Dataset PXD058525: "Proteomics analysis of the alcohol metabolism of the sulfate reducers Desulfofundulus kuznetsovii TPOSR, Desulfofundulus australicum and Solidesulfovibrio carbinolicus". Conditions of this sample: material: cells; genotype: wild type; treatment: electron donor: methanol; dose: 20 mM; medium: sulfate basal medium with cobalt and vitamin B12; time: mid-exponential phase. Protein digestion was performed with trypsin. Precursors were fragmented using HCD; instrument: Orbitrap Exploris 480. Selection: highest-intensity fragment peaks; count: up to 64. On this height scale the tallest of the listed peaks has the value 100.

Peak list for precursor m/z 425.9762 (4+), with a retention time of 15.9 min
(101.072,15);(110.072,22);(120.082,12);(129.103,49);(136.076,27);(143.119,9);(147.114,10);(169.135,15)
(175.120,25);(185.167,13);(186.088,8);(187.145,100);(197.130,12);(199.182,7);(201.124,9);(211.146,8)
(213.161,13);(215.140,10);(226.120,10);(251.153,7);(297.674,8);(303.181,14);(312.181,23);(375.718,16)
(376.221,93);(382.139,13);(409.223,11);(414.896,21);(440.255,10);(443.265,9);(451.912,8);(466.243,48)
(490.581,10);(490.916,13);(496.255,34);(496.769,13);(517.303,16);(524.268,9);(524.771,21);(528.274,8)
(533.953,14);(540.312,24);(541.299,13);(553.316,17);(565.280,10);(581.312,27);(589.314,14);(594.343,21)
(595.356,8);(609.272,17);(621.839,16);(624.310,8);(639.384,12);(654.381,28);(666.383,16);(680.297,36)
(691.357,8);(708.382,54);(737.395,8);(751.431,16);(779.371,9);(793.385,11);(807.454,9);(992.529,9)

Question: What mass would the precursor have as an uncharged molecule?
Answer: By the relation M = (m/z − 1.00728) × 4, M is 1699.876 Da.

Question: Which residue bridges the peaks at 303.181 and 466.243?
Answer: The peaks are 163.062 apart, matching tyrosine (Y) with residue mass 163.063.

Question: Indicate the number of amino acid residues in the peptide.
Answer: Number of residues: 14.

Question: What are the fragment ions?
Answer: 175.120 y1+, 303.181 y2+, 466.243 y3+, 594.343 y4+, 297.674 y4++, 708.382 y5+, 807.454 y6+, 992.529 y8+, 496.769 y8++, 553.316 y9++, 621.839 y10++, 414.896 y10+++, 496.255 y12+++, 533.953 y13+++, 215.140 b2+, 691.357 y5-NH3+, 197.130 b2-H2O+, 187.145 a2+, 186.088 int. NA, 251.153 int. HI, 382.139 int. DEH, 101.072 imm Q, 110.072 imm H, 136.076 imm Y

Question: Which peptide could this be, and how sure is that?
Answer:
1) TLDEHINAVNKYQR	0.99

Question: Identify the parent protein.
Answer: Endolytic murein transglycosylase (mltG, A0A4V0YQL3, Solidesulfovibrio carbinolicus), residues 320 to 333.

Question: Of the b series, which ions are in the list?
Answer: b2.